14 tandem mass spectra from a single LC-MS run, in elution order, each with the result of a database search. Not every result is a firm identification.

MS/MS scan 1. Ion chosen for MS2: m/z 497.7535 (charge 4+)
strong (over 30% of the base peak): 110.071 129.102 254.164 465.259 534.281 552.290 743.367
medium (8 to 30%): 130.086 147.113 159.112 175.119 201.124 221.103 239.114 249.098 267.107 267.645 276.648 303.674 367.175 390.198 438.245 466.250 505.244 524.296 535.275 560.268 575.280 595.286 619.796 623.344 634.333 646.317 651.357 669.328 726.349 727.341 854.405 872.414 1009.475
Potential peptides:
#1 RPPNSVVTQHEPAGQNEK, firm, 99%
Calculated mass: 1986.9872 Da | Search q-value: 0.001
Peaks accounted for:
mz,ion
110.07,H immonium
129.10,y1-H2O+
130.09,y1-NH3+
147.11,y1+
201.12,int(VT)
239.11,int(HE-CO)
249.10,int(HE-H2O)
254.16,b2+
267.11,int(HE)
267.65,b5-H2O++
276.65,b5++
367.18,int(TQH)
390.20,y3+
465.26,b4+
505.24,y9++
524.30,a5+
534.28,b5-H2O+
552.29,b5+
560.27,y10-H2O++
575.28,y5+
619.80,y11++
634.33,b6-NH3+
646.32,y6+
651.36,b6+
669.33,y12++
726.35,y7-NH3+
743.37,y7+
854.41,y8-H2O+
872.41,y8+
1009.48,y9+

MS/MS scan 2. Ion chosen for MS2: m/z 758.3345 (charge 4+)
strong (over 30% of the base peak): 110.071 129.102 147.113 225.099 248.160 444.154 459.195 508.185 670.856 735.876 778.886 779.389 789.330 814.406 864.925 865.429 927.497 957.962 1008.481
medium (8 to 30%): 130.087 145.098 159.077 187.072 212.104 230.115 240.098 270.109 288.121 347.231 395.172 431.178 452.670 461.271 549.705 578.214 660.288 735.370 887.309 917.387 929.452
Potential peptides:
#1 SHS(ph)HTQEQTGETASEEQRPGGPSANVTK, tentative, 60%
#2 SHSHT(ph)QEQTGETASEEQRPGGPSANVTK, speculative, 30%
The site of the modification is ambiguous.
Peaks accounted for for the leading candidate:
mz,ion
110.07,H immonium
129.10,y1-H2O+
130.09,y1-NH3+
147.11,y1+
159.08,int(TG)
187.07,int(GE)
212.10,int(PGG)
225.10,b2+
230.12,int(TQ)
248.16,y2+
270.11,int(TGE-H2O)
288.12,int(TGE)
347.23,y3+
395.17,b7-H3PO4++
431.18,b4-H3PO4+
444.15,b7++
459.20,b8-H3PO4++
461.27,y4+
508.19,b8++
549.71,b9-H2O++
578.21,b10-H2O++
660.29,b6-H3PO4+
670.86,y13++
735.37,y14++
735.88,y14++ 13C
778.89,y15++
779.39,y15++ 13C
789.33,b7-H3PO4+
814.41,y16++
864.93,y17++
865.43,y17++ 13C
887.31,b7+
917.39,b8-H3PO4+
927.50,y10+
929.45,y18++
957.96,y19++
1008.48,y20++

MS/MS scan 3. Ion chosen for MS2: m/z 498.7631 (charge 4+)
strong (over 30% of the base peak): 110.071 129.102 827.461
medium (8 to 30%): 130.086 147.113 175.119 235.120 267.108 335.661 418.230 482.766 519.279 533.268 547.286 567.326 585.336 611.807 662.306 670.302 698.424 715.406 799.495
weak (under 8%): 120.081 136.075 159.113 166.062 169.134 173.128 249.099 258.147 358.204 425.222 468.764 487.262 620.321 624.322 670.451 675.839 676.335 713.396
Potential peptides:
#1 PHSVPSHTLPSHPVTPSSK, good, 90%
Calculated mass: 1991.0225 Da | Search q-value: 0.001
Peaks accounted for:
mz,ion
110.07,H immonium
129.10,y1-H2O+
130.09,y1-NH3+
147.11,y1+
235.12,b2+
358.20,y7++
418.23,y4+
519.28,y5+
715.41,y7+

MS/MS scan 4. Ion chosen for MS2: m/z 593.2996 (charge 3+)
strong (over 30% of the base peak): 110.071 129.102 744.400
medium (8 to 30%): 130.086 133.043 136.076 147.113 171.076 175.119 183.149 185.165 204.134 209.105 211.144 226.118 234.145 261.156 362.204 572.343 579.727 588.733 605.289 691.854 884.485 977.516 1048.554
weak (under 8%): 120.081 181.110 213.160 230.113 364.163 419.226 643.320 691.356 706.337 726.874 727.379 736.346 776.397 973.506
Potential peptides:
#1 KVDVERS(ph)PGGTPLTNK, fair, 75%
#2 KVDVERSPGGT(ph)PLTNK, speculative, 5%
#3 something unlisted, speculative, 20%
The site of the modification is ambiguous.
Peaks accounted for for the leading candidate:
mz,ion
129.10,y1-H2O+
130.09,y1-NH3+
147.11,y1+
211.14,b2-NH3+
261.16,y2+
362.20,y3+
572.34,y5+
726.87,y14-H3PO4++
727.38,y14-H3PO4++ 13C
884.49,y9+

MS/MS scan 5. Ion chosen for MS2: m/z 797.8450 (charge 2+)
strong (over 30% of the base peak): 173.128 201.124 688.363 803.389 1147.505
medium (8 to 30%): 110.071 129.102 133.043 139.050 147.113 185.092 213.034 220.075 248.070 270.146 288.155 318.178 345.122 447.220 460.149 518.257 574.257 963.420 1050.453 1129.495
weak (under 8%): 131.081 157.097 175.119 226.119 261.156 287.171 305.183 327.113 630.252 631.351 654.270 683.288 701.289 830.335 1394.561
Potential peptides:
#1 SISC(cam)PSC(cam)N(deam)GLAEGNK, firm, 99%
Calculated mass: 1593.6763 Da | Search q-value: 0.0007
Peaks accounted for:
mz,ion
129.10,y1-H2O+
133.04,C(cam) immonium
147.11,y1+
157.10,int(PS-CO)
173.13,a2+
185.09,int(PS)
201.12,b2+
220.08,int(SC(cam)-CO)
248.07,int(SC(cam))
261.16,y2+
270.15,b3-H2O+
288.16,b3+
318.18,y3+
327.11,int(SC(cam)P-H2O)
345.12,int(SC(cam)P)
447.22,y4+
460.15,int(PSC(cam)N(deam))
518.26,y5+
574.26,y11++
630.25,int(PSC(cam)N(deam)GL)
654.27,y12++
688.36,y7+
803.39,y8+
963.42,y9+
1050.45,y10+
1129.50,y11-H2O+
1147.51,y11+
1394.56,y13+

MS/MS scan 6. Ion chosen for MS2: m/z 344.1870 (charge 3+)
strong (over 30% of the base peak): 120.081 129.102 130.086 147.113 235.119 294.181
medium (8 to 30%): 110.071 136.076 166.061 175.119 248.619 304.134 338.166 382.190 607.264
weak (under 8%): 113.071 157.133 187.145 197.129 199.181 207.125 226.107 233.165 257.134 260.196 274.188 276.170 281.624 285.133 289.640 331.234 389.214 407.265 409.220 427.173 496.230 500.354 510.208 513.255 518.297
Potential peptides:
#1 PHFNQLFK, firm, 99%
Calculated mass: 1029.5396 Da | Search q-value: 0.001
Peaks accounted for:
mz,ion
110.07,H immonium
120.08,F immonium
129.10,y1-H2O+
130.09,y1-NH3+
147.11,y1+
207.13,a2+
235.12,b2+
248.62,b4++
276.17,y2-H2O+
285.13,int(HF)
294.18,y2+
304.13,b5-NH3++
382.19,b3+
407.27,y3+
496.23,b4+
518.30,y4-NH3+
607.26,b5-NH3+

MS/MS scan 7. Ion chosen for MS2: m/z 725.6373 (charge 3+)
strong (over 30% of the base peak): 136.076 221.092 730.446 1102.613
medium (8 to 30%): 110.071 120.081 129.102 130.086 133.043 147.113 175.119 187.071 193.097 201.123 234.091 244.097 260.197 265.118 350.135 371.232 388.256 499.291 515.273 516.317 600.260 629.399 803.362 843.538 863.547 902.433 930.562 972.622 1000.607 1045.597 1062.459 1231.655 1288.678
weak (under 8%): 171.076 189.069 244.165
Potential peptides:
#1 C(cam)TLDQN(deam)GWHC(cam)VC(cam)QPGWR, fair, 80%
#2 something unlisted, speculative, 20%
Peaks accounted for:
mz,ion
110.07,H immonium
133.04,a1+
175.12,y1+
234.09,a2+
515.27,y4+
600.26,y9++
803.36,y6+
902.43,y7+
1062.46,y8+

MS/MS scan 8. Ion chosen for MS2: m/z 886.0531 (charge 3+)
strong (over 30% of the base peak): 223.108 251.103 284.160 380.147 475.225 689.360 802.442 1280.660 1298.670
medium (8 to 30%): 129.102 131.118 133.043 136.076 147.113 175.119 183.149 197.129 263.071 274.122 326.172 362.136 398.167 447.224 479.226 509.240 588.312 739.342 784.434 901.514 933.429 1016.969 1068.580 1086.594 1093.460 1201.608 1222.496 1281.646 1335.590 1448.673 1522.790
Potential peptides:
#1 IC(cam)M(ox)DSPIDC(cam)VLLEC(cam)GHMVTC(cam)TK as its M+1 isotope, good, 90%
Calculated mass: 2654.1341 Da | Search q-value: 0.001
Peaks accounted for:
mz,ion
129.10,y1-H2O+
133.04,C(cam) immonium
147.11,y1+
274.12,b2+
509.24,y4+
739.34,y6+
933.43,y8+
1016.97,y17++
1093.46,y9+
1222.50,y10+
1335.59,y11+
1448.67,y12+

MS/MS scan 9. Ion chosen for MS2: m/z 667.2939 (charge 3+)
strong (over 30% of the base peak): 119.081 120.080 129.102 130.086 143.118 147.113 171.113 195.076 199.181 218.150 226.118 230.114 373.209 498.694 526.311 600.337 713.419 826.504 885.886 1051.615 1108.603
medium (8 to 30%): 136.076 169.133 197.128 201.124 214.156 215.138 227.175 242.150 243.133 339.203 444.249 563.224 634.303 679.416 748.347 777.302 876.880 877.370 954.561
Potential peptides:
#1 TQLEELEDELQATEDAK plus a calcium ion in place of two protons (+37.947 Da), site not determined, tentative, 40%
#2 something unlisted, tentative, 60%
Peaks accounted for:
mz,ion
129.10,y1-H2O+
130.09,y1-NH3+
147.11,y1+
201.12,y2-NH3+
218.15,y2+
230.11,b2+
634.30,y6+
876.88,y15-H2O++
877.37,y15-NH3++
885.89,y15++

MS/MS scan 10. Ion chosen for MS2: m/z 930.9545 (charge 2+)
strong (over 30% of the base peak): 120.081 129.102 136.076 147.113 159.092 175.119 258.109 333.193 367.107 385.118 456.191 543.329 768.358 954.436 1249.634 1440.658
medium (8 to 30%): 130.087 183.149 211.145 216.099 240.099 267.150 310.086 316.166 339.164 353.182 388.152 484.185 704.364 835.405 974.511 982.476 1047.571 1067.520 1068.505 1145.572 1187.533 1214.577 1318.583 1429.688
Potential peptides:
#1 C(pyrocam)PSGVKPDLSYMPIWK, tentative, 40%
#2 something unlisted, tentative, 60%
Peaks accounted for:
mz,ion
129.10,y1-H2O+
130.09,y1-NH3+
136.08,Y immonium
147.11,y1+
159.09,W immonium
183.15,int(PI-CO)
211.15,int(PI)
310.09,b3-H2O+
316.17,y2-NH3+
333.19,y2+
367.11,b4-H2O+
385.12,b4+
456.19,a5+
484.19,b5+
543.33,y4+
1187.53,b11+
1249.63,y10+
1318.58,b12+

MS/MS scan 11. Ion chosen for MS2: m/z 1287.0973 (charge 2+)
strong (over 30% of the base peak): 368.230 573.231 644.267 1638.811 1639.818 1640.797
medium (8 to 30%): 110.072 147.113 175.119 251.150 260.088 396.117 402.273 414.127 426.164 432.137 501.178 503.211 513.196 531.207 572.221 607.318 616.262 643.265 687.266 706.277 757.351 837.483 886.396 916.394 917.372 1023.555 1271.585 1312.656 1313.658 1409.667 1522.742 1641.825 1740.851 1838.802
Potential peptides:
#1 GDGSDVSSQTPQTSSDWLEQVHLV as its M+1 isotope, good, 90%
Calculated mass: 2571.1725 Da | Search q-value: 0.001
Peaks accounted for:
mz,ion
110.07,H immonium
260.09,int(DGS)
368.23,y3+
414.13,b5-H2O+
432.14,b5+
503.21,a6+
513.20,b6-H2O+
531.21,b6+
616.26,int(PQTSSD)
687.27,b8-H2O+
837.48,y7+
1023.56,y8+
1312.66,y11+
1313.66,y11+ 13C
1638.81,y14+
1639.82,y14+ 13C

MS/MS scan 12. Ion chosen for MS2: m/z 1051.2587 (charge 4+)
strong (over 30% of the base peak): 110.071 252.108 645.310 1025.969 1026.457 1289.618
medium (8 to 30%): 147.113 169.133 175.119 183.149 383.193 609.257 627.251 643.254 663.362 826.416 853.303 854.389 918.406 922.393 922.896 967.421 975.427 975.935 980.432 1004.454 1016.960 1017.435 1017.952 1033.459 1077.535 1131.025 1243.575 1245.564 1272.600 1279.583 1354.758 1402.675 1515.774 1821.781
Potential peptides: unknown

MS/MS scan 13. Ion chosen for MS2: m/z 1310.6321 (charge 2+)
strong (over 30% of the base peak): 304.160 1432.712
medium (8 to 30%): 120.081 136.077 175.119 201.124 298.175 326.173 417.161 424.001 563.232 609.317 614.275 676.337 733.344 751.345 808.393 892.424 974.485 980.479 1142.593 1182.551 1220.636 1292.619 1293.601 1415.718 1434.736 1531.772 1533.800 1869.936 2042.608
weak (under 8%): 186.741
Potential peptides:
#1 SLLGGYC(cam)SSYVPDFVLQGIGSDER as its M+1 isotope, good, 90%
Calculated mass: 2618.2323 Da | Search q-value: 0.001
Peaks accounted for:
mz,ion
120.08,F immonium
136.08,Y immonium
175.12,y1+
201.12,b2+
304.16,y2+
563.23,y5+
676.34,y6+
733.34,y7+
751.35,b7+
974.49,y9+
1220.64,y11+
1432.71,y13+
1531.77,y14+

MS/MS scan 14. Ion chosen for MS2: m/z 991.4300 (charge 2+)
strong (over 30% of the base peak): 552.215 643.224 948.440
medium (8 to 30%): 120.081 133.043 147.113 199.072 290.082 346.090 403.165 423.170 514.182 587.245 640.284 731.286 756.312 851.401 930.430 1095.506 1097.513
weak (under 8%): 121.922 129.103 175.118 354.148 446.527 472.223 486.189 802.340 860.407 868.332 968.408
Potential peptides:
#1 C(pyrocam)PLC(cam)ELMFPPNYDQSK, fair, 70%
#2 something unlisted, speculative, 30%
Peaks accounted for:
mz,ion
120.08,F immonium
129.10,y1-H2O+
133.04,C(cam) immonium
147.11,y1+
290.08,int(C(cam)E)
354.15,b3+
403.17,int(LC(cam)E)
472.22,int(PPNY)
514.18,b4+
587.25,int(PPNYD)
640.28,y5+
643.22,b5+
756.31,b6+
851.40,y7+
930.43,y8-H2O+
948.44,y8+
1095.51,y9+

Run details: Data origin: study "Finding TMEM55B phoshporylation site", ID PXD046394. The sample derives from Homo sapiens. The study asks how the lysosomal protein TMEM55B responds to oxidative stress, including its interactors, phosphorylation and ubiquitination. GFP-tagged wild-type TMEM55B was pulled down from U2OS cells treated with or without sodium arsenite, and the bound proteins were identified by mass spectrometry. Experimental condition: strain: U2OS; material: cells; genotype: TMEM55B wild type-GFP expression (adenovirus); treatment: sodium arsenite; dose: 300 µM; time: 2 h; extract: GFP pull-down, gel band, chymotrypsin digest. Spectra were recorded on Orbitrap Fusion Lumos using HCD fragmentation.